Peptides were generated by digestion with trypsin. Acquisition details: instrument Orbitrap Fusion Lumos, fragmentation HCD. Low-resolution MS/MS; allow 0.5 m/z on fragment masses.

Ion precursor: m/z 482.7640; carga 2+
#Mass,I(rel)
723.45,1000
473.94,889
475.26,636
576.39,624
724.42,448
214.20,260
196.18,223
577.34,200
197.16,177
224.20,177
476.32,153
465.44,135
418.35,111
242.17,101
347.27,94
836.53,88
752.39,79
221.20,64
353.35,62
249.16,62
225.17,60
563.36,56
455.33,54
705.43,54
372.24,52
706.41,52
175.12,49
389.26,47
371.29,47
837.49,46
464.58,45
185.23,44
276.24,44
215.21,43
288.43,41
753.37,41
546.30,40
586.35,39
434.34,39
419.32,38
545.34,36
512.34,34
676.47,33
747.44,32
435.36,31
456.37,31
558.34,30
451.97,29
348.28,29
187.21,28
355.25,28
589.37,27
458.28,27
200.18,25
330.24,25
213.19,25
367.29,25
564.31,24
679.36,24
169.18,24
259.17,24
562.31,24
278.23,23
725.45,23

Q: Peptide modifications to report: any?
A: The answer is no.

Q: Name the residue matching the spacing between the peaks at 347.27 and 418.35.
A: The separation is 71.08, consistent with alanine (A) at residue mass 71.04.

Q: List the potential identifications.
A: QLFTGAATR [very strong]

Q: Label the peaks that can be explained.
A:
y1 175.12
a2 214.20
b2-H2O 224.20
b2 242.17
y2-NH3 259.17
y2 276.24
y3-NH3 330.24
y3 347.27
b3-H2O 371.29
b3-NH3 372.24
b3 389.26
y4 418.35
y4 isotope 419.32
y5-NH3 458.28
p-H2O++ 473.94
y5 475.26
y5 isotope 476.32
y6-H2O 558.34
y6 576.39
y6 isotope 577.34
y7-H2O 705.43
y7 723.45
y7 isotope 724.42
y8 836.53
y8 isotope 837.49

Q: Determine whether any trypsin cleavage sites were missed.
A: The peptide contains none.

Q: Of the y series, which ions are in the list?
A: y1, y2, y3, y4, y5, y6, y7 and y8.

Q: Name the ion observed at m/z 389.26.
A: The ion b3 accounts for m/z 389.26: the first 3 residues (QLF), charge 1+.

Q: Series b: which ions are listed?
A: b2 and b3.